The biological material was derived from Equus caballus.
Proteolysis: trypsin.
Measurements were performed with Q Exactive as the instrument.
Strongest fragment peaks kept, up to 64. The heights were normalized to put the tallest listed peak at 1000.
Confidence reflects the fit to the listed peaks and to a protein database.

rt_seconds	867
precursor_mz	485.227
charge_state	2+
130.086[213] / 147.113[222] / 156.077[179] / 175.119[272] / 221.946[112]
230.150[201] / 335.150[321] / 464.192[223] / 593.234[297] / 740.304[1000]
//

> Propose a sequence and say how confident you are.
* TKFEEC(+57.02)R, 99%

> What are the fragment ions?
175.119 y1; 230.150 b2; 335.150 y2; 464.192 y3; 593.234 y4; 740.304 y5

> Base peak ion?
The ion observed at m/z 740.304 is y5. It represents the last 5 residues (FEECR), charge 1+.

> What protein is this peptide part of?
Ran-specific GTPase-activating protein (RANBP1, A0A3Q2GZK6), residues 230 to 236.